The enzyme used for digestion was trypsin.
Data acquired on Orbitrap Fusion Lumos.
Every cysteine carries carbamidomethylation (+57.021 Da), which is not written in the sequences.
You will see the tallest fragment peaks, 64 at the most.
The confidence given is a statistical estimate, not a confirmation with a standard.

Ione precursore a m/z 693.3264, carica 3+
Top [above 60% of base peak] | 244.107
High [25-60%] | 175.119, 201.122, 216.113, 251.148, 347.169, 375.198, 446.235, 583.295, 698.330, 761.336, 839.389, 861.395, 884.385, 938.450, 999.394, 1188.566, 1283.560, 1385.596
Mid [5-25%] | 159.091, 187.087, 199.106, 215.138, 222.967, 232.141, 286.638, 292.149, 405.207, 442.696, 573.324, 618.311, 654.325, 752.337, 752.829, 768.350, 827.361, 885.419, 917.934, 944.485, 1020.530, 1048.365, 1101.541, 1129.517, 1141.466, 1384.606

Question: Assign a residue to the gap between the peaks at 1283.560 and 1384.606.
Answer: The gap comes to 101.046. The residue that fits is threonine (T), residue mass 101.048.

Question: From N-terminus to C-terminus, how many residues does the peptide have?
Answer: Peptide length = 19 residues.

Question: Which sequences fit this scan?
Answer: GWLSLHTGNLDGEDHAAER
Assignment confidence: almost certain
Competing matches: none in contention

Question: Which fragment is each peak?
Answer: 175.12 y_1 | 375.20 y_3 | 446.24 y_4 | 583.30 y_5 | 292.15 y_5++ | 827.36 y_7 | 884.39 y_8 | 442.70 y_8++ | 1283.56 y_12 | 1384.61 y_13 | 761.34 y_14++ | 861.40 y_16++ | 917.93 y_17++ | 244.11 b_2 | 752.34 y_14-H2O++ | 752.83 y_14-NH3++ | 216.11 a_2 | 201.12 int(LS) | 251.15 int(LH) | 159.09 immonium W